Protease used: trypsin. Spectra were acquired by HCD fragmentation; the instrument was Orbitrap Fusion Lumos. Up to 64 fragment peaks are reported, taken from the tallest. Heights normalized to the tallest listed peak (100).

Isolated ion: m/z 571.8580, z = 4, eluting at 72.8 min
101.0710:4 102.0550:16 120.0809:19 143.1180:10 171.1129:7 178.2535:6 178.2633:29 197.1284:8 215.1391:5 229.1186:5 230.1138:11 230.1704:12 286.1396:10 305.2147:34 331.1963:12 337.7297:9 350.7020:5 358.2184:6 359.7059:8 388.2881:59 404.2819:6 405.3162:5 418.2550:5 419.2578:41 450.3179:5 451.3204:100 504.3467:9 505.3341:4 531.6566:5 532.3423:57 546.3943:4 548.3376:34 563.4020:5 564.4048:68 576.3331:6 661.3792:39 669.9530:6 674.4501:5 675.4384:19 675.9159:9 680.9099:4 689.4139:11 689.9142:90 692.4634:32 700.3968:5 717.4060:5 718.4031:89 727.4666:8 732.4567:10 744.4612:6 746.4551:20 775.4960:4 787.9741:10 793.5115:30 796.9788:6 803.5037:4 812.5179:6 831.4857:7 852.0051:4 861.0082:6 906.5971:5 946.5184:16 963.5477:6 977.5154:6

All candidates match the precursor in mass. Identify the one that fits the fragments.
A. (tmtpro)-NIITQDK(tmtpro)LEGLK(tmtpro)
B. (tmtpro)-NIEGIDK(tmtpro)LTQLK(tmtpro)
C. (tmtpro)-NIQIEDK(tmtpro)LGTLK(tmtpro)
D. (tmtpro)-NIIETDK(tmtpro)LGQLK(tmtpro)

B, which is (tmtpro)-NIEGIDK(tmtpro)LTQLK(tmtpro).

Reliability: firm
Labelled peaks:
101.0710 immonium Q
102.0550 immonium E
143.1180 int. GI-CO
171.1129 int. GI
197.1284 int. LT-H2O
215.1391 int. LT
229.1186 int. ID
230.1138 int. TQ
286.1396 int. GID
305.2147 cleaved tag
419.2578 b1
451.3204 y1
504.3467 a2
532.3423 b2
546.3943 y2-H2O
548.3376 int. DK(tmtpro)
564.4048 y2
661.3792 b3
669.9530 y6^2
674.4501 y3-H2O
675.4384 y3-NH3
680.9099 b7-H2O^2
689.9142 b7^2
692.4634 y3
700.3968 b4-H2O
718.4031 b4
727.4666 y7^2
746.4551 b8^2
775.4960 y4-H2O
787.9741 b9-H2O^2
793.5115 y4
796.9788 b9^2
812.5179 y9^2
831.4857 b5
852.0051 b10-H2O^2
861.0082 b10^2
906.5971 y5
946.5184 b6